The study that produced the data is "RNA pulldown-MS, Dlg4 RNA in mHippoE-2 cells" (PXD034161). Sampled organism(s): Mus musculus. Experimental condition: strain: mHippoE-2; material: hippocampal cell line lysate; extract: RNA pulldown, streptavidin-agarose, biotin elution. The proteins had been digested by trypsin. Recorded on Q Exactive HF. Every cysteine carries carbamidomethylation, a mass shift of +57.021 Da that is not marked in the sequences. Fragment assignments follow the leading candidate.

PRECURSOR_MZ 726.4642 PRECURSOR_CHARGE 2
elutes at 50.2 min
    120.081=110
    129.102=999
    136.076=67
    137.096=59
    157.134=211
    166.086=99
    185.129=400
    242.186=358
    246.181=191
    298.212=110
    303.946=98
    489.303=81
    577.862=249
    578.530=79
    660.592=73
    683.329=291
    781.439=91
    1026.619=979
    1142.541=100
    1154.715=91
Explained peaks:
129.102: y1-H2O
1026.619: y9
185.129: b2
242.186: internal-IK
577.862: y10++
157.134: a2
246.181: y2
298.212: b3
1154.715: y10
489.303: y4
First choice: AIIKPVIIDKDVK
Reliability: high
Theoretical neutral mass: 1450.9123 Da
Error: +1.1 ppm
Share of listed intensity explained: 77%
Residues whose order the peaks leave open: A1-I2, P5-D9, K10-D11, V12-K13